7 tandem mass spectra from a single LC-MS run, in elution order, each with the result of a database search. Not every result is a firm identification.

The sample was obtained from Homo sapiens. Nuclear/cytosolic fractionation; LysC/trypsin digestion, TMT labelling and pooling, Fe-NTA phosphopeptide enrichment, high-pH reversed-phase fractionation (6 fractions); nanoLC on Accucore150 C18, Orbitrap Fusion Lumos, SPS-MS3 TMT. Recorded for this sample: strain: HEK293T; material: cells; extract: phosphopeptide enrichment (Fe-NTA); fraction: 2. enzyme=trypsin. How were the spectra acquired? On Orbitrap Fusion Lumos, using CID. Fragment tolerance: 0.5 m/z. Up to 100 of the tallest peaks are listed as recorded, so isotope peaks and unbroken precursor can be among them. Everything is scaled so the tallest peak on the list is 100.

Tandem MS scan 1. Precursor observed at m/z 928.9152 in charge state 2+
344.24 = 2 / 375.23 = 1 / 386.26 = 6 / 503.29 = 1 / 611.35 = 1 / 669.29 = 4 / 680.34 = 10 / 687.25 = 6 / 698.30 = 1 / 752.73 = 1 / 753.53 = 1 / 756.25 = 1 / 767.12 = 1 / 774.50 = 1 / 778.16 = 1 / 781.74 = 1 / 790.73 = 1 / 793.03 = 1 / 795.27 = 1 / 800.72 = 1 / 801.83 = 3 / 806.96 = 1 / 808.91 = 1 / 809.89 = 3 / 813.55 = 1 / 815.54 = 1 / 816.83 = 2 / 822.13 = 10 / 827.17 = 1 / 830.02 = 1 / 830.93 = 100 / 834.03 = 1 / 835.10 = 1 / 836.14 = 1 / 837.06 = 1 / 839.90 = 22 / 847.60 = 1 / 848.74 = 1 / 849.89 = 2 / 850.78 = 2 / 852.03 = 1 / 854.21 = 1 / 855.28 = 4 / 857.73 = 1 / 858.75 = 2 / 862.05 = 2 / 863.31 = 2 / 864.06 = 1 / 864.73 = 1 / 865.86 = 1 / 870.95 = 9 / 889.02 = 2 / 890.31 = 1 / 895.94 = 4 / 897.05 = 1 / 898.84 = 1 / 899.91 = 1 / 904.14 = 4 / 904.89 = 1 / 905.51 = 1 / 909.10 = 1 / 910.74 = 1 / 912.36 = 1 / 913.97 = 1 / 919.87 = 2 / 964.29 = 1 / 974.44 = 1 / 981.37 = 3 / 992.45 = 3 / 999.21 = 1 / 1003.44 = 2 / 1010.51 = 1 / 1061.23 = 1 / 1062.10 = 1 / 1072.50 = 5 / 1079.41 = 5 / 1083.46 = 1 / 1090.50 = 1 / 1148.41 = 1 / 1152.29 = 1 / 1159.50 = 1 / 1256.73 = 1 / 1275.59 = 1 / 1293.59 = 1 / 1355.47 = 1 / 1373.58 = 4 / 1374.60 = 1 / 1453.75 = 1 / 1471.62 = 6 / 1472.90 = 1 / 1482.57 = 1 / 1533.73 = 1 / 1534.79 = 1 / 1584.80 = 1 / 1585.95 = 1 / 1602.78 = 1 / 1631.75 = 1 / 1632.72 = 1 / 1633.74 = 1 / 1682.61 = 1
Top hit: [TMT6plex]-RPQS[Phospho]PGAS[Phospho]PSQAER
Confidence in the match: 85%
Lower-ranked matches: [TMT6plex]-RPQS[Phospho]PGASPS[Phospho]QAER 5%
The site of the modification is ambiguous.
Precursor error: -1.3 ppm
Precursor neutral mass: 1855.816 Da
Interpreted peaks under the best match:
680.34,b4-H3PO4
687.25,y6
386.26,b1
1471.62,y13
1072.50,b8-H3PO4
1079.41,y10
1373.58,y13-H3PO4
669.29,y6-H2O
981.37,y10-H3PO4
919.87,p-H2O²⁺
905.51,b7-H3PO4
1374.60,y13-H3PO4 isotope

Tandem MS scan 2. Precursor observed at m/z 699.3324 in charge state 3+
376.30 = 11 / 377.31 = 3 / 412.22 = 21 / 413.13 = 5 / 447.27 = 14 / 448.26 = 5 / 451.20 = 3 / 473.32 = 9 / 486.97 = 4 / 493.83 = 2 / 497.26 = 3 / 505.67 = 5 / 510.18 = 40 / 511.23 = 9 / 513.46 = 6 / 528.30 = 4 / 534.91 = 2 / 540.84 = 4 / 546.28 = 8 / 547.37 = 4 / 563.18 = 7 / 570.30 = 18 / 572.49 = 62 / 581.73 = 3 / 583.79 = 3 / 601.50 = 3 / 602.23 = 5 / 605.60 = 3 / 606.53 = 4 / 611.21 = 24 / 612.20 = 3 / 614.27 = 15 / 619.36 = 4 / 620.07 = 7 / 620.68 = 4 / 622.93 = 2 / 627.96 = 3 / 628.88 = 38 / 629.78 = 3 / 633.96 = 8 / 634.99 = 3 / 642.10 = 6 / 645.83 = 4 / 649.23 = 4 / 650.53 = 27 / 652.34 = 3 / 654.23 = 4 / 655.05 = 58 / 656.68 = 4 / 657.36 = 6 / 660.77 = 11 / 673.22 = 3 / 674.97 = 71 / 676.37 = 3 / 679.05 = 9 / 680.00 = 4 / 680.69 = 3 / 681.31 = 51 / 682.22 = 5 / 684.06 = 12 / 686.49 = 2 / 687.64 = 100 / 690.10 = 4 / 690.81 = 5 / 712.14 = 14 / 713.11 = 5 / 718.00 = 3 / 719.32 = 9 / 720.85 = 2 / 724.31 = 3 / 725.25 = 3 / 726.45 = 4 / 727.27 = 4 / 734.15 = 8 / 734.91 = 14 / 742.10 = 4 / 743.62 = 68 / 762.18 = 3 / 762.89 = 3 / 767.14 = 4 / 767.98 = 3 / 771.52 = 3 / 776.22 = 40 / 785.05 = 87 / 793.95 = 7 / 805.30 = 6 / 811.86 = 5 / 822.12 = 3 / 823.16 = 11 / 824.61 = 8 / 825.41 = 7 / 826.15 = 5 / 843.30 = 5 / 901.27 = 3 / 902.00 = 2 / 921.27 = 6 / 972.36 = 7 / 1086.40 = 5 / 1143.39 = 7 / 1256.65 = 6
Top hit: [TMT6plex]-VQAEDEANGLQTTPAS[Phospho]R
Confidence in the match: 99%
Lower-ranked matches: none found
Precursor error: -1.5 ppm
Precursor neutral mass: 2094.975 Da
Interpreted peaks:
785.05,y14²⁺
743.62,b12²⁺
572.49,b9²⁺
510.18,y4
628.88,b10²⁺
611.21,y5
412.22,y4-H3PO4
614.27,y6-H3PO4
712.14,y6
684.06,b11-H2O²⁺
823.16,y7-NH3
511.23,y4 isotope
972.36,b7
1256.65,b10
657.36,b4
713.11,y6 isotope
1086.40,b8
528.30,b3
612.20,y5 isotope

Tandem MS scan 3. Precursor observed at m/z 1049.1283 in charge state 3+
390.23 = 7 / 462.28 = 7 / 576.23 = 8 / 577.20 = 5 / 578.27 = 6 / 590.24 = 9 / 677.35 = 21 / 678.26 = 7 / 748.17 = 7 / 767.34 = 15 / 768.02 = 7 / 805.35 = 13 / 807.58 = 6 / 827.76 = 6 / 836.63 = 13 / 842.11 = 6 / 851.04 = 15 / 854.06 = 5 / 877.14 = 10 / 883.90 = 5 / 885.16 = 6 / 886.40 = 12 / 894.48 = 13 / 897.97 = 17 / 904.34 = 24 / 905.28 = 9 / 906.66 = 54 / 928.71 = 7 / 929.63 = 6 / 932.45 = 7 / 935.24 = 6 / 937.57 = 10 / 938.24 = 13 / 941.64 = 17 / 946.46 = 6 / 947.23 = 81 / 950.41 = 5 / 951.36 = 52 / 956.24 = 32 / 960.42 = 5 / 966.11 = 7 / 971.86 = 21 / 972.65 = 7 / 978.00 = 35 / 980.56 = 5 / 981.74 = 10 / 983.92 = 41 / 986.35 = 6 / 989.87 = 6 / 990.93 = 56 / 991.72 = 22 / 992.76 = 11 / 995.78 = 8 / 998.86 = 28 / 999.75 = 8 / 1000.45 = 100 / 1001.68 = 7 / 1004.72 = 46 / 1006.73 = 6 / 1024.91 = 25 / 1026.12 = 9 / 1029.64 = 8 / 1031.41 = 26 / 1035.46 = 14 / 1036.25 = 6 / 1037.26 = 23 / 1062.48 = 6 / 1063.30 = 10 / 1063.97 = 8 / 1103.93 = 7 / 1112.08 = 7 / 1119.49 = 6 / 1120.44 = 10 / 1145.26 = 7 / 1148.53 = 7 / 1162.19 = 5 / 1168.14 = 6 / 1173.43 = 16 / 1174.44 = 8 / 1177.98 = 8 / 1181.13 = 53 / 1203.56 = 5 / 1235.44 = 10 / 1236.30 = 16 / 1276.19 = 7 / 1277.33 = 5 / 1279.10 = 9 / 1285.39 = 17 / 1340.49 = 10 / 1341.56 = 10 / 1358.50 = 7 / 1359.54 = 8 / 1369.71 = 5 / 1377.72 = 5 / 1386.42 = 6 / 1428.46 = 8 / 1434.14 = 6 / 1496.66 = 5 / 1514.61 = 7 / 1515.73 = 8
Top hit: [TMT6plex]-SQSSEGVSS[Phospho]LSSS[Phospho]PSNSLETQSQSLSR
Confidence in the match: 30%
Lower-ranked matches: [TMT6plex]-SQSSEGVSSLS[Phospho]SS[Phospho]PSNSLETQSQSLSR 15%; [TMT6plex]-SQSSEGVS[Phospho]SLSSS[Phospho]PSNSLETQSQSLSR 10%; [TMT6plex]-SQSSEGVSSLSS[Phospho]S[Phospho]PSNSLETQSQSLSR 10%
The site of the modification is ambiguous.
Precursor neutral mass: 3144.363 Da
Interpreted peaks under the best match:
947.23,b16-H2O²⁺
906.66,y8
956.24,b16²⁺
904.34,b7
677.35,y6
767.34,y14²⁺
851.04,y15²⁺
1035.46,y9
938.24,y17²⁺
805.35,y7 or b6
894.48,y16²⁺
1235.44,b21²⁺ or y11
1120.44,b19²⁺
590.24,y5
905.28,b7 isotope
462.28,y4
678.26,y6 isotope
1148.53,y10

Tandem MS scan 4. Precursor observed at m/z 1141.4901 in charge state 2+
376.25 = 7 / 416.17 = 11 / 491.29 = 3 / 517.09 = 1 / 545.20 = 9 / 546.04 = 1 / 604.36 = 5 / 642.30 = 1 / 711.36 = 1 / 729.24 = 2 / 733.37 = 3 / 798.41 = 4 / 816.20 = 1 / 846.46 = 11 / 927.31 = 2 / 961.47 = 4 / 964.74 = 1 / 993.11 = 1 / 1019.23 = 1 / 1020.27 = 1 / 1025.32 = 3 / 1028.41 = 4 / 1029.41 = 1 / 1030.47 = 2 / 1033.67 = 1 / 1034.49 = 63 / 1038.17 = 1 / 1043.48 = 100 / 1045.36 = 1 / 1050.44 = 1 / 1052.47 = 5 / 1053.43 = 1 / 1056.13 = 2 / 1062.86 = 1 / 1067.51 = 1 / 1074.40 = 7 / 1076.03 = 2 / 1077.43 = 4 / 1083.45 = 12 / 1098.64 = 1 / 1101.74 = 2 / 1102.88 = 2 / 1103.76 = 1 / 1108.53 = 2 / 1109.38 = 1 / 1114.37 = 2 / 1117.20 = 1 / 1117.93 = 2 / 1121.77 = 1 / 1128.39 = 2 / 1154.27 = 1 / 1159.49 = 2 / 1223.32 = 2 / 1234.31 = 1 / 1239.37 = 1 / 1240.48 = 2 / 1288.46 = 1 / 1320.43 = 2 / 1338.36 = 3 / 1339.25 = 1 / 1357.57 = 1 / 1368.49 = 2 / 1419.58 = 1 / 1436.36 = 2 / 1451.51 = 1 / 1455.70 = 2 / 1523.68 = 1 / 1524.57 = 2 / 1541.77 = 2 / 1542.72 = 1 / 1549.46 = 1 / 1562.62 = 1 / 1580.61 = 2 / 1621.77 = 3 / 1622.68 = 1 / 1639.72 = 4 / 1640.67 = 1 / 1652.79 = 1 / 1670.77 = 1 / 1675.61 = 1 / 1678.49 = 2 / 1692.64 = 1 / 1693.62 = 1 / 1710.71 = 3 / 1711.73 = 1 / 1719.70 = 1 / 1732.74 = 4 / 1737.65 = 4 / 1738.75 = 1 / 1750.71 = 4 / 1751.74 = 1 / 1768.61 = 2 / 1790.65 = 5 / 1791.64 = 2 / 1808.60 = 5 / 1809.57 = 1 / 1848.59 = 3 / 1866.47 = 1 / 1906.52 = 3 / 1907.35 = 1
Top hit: [TMT6plex]-ADEPSS[Phospho]EES[Phospho]DLEIDK[TMT6plex]
Confidence in the match: 90%
Lower-ranked matches: [TMT6plex]-ADEPS[Phospho]SEES[Phospho]DLEIDK[TMT6plex] 5%
The site of the modification is ambiguous.
Precursor error: -1.6 ppm
Precursor neutral mass: 2280.966 Da
Interpreted peaks under the best match:
416.17,b2
846.46,y5
545.20,b3
376.25,y1
1808.60,b14-H3PO4
604.36,y3
1737.65,y12
1639.72,y12-H3PO4
961.47,y6
798.41,b6-H3PO4
1906.52,b14
1338.36,b10-H3PO4
1025.32,b7
733.37,y4
1848.59,y13-H2O
491.29,y2
1791.64,b13
1455.70,y10-H3PO4
1678.49,b12
927.31,b7-H3PO4
1223.32,b9-H3PO4
1128.39,y7
1436.36,b10
1580.61,b12-H3PO4
1030.47,y7-H3PO4
1693.62,b13-H3PO4
1640.67,y12-H3PO4 isotope
1907.35,b14 isotope
1451.51,b11-H3PO4
1339.25,b10-H3PO4 isotope
1809.57,b14-H3PO4 isotope
546.04,b3 isotope
1738.75,y12 isotope

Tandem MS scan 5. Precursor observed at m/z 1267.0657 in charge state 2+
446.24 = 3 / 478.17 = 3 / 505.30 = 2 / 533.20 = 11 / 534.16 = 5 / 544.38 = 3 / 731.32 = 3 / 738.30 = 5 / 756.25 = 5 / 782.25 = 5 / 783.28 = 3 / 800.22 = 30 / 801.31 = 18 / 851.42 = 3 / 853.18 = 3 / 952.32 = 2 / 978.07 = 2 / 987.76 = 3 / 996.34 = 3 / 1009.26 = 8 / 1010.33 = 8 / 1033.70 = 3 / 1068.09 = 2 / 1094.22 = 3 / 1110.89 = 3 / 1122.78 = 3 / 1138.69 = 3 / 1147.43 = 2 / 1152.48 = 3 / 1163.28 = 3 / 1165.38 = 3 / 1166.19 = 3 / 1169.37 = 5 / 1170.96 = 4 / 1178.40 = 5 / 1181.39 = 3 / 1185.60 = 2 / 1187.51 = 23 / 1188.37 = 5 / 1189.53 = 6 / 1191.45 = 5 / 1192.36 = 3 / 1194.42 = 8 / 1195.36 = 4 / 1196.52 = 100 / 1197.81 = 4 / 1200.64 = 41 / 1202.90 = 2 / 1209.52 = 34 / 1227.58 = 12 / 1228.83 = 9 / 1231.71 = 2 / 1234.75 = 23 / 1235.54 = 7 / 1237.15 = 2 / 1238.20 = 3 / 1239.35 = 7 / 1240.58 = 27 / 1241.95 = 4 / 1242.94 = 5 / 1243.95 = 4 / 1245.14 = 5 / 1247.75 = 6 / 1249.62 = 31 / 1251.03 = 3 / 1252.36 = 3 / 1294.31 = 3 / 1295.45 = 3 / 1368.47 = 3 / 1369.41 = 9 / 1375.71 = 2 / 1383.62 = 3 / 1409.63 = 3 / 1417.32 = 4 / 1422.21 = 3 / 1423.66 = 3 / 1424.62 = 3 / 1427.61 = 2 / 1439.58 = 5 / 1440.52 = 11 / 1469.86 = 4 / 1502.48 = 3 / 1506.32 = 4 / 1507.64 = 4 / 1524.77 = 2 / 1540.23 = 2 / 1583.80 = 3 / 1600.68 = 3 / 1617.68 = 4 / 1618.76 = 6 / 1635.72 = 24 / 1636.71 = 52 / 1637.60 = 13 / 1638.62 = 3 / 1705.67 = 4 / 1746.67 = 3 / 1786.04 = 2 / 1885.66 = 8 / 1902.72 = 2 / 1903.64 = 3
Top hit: [TMT6plex]-ESSPTS[Phospho]PVAETEGTIMEESSR
Confidence in the match: 95%
Lower-ranked matches: none found
Precursor error: +1.1 ppm
Precursor neutral mass: 2532.117 Da
Interpreted peaks:
1196.52,b10-H3PO4
800.22,b6-H3PO4
1635.72,y15
801.31,b6-H3PO4 isotope
533.20,b3
1009.26,y9
1885.66,y17-H2O
1239.35,y11
1439.58,y13
738.30,y6
534.16,b3 isotope
1617.68,y15-H2O
851.42,y7
1368.47,y12
1165.38,b9
996.34,b8-H3PO4
731.32,b5
446.24,b2
1166.19,b9 isotope
478.17,y4
1902.72,y18-H3PO4
505.30,a3
1147.43,b9-H2O

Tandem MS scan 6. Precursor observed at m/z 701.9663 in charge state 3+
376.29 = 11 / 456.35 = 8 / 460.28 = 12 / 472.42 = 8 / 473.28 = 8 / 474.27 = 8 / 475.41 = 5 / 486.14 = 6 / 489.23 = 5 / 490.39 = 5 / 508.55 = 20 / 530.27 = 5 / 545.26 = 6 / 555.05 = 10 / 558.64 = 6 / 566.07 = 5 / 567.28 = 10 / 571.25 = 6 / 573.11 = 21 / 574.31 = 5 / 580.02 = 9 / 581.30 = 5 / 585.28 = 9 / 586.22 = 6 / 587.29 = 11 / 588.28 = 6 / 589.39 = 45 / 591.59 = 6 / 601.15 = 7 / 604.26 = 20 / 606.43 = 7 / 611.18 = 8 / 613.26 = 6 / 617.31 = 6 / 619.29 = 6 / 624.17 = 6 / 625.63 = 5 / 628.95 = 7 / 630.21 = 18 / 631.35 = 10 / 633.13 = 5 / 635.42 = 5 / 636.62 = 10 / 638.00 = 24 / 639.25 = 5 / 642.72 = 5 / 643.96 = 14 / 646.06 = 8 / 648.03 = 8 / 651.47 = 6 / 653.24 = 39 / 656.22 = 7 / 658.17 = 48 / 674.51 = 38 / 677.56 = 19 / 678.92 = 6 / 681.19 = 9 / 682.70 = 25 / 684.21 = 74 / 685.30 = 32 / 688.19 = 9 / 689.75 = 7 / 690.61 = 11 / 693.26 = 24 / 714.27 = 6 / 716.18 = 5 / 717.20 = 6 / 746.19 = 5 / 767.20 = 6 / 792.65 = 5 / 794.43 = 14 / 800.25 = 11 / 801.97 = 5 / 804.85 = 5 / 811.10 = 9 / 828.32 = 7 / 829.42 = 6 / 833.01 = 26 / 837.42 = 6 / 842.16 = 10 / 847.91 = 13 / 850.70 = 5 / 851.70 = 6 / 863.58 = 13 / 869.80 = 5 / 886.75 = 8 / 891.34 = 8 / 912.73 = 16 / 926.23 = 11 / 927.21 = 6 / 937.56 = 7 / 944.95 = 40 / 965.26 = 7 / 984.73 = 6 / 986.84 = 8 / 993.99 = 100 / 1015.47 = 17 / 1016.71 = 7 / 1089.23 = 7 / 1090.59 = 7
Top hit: [TMT6plex]-IIEEDDAYDFS[Phospho]TDYV
Confidence in the match: 50%
Lower-ranked matches: [TMT6plex]-IIEEDDAYDFST[Phospho]DYV 30%; [TMT6plex]-IIEEDDAY[Phospho]DFSTDYV 5%
The site of the modification is ambiguous.
Precursor neutral mass: 2102.877 Da
Interpreted peaks under the best match:
993.99,b14²⁺
944.95,b14-H3PO4²⁺
508.55,b7²⁺
1015.47,b7
912.73,b13²⁺
863.58,b13-H3PO4²⁺
926.23,y7
567.28,b3-H2O
585.28,b3
811.10,y6
456.35,b2
828.32,y7-H3PO4
927.21,y7 isotope

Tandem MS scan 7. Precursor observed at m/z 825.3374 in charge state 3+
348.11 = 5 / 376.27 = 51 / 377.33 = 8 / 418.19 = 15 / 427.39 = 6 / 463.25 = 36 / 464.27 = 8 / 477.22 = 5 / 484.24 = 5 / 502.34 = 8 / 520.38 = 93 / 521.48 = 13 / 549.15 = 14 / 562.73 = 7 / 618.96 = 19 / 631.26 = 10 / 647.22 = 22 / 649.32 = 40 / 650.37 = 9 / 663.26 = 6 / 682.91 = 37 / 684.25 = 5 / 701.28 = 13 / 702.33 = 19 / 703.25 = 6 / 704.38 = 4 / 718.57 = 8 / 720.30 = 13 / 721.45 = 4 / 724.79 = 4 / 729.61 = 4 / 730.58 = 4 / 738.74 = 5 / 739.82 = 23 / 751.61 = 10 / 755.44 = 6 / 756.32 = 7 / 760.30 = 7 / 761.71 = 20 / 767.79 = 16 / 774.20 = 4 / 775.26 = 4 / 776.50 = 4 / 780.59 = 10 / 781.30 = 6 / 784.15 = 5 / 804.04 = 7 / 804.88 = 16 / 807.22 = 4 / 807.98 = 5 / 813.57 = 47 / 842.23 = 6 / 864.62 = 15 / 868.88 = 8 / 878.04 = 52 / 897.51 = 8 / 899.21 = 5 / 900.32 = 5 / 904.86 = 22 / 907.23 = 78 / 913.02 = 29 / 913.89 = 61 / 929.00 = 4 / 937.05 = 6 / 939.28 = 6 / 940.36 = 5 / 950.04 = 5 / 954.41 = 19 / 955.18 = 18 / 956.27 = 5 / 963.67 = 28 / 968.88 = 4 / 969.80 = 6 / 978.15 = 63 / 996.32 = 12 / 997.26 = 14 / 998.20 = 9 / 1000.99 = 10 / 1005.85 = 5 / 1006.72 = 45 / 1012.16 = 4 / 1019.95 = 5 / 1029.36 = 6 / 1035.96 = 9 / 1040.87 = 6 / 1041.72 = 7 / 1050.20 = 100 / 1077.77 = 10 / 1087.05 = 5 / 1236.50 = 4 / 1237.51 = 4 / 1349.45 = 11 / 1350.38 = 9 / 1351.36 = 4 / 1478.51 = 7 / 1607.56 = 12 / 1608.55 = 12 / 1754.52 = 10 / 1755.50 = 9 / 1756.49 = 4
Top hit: [Acetyl]-MEDMNEYS[Phospho]NIEEFAEGSK[TMT6plex]
Confidence in the match: 98%
Lower-ranked matches: none found
Precursor error: -0.1 ppm
Precursor neutral mass: 2472.990 Da
Interpreted peaks:
1050.20,b17²⁺
520.38,y3
978.15,b15²⁺
878.04,b13²⁺
376.27,y1
1006.72,b16²⁺
649.32,y4
463.25,y2
963.67,y14²⁺
739.82,b11²⁺
702.33,y5-H2O
954.41,y14-H2O²⁺
618.96,b9²⁺
418.19,b3
864.62,b14-H3PO4²⁺
997.26,b16-H2O²⁺
549.15,b4
720.30,y5
521.48,y3 isotope
1607.56,b12
996.32,y7
1608.55,b12 isotope
1349.45,b10
631.26,y4-H2O
1000.99,b17-H3PO4²⁺
1754.52,b13
1350.38,b10 isotope
650.37,y4 isotope
1755.50,b13 isotope
868.88,b13-H2O²⁺
897.51,y13-H2O²⁺
464.27,y2 isotope
502.34,y3-H2O
377.33,y1 isotope
760.30,y11²⁺
1478.51,b11
663.26,b5
1040.87,b17-H2O²⁺
755.44,b12-H3PO4²⁺
703.25,y5-H2O isotope
721.45,y5 isotope
929.00,b15-H3PO4²⁺
1236.50,b9
775.26,b6-NH3
774.20,b6-H2O
968.88,b15-H2O²⁺